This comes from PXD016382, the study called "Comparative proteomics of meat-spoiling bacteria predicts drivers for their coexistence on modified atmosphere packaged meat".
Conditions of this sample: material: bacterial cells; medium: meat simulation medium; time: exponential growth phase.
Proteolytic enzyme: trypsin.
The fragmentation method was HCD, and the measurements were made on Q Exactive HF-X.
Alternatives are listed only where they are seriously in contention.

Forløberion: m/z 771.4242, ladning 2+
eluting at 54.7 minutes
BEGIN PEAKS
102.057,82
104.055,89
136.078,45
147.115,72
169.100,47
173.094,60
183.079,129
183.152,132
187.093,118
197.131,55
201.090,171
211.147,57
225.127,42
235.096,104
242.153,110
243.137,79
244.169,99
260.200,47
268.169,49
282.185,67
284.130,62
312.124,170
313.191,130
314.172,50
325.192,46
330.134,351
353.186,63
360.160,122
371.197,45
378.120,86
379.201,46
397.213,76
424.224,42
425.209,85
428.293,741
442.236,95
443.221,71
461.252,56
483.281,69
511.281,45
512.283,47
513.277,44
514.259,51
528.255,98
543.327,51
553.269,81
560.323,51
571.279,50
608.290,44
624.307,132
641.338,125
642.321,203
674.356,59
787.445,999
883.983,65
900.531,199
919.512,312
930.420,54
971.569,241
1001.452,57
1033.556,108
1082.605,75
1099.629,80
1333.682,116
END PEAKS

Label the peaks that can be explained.
y7 (787.445); y4 (428.293); b3 (330.134); y9 (971.569); b6 (642.321); y8 (900.531); b2 (201.090); b3-18 (312.124); b6-18 (624.307); internal IP-28 (183.152); internal LQA (313.191); b2-18 (183.079); internal PFDPAI (641.338); internal PFD (360.160); internal LQ (242.153); internal PFDPA (528.255); internal AELQ (442.236); b4-18 (425.209); a1 (102.057); b5-18 (553.269); y10 (1099.629); internal EL (243.137); internal DPAI (397.213); y10-17 (1082.605); y1 (147.115); b4 (443.221); internal AIP (282.185); internal ELQ-18 (353.186); internal DPA (284.130); a2 (173.094); internal IP (211.147); internal AEL (314.172); b5 (571.279); y2 (260.200); internal PA (169.100); internal ELQ (371.197); internal EL-18 (225.127)

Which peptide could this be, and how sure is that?
EAELQAIPFDPAIK
Confidence: 99%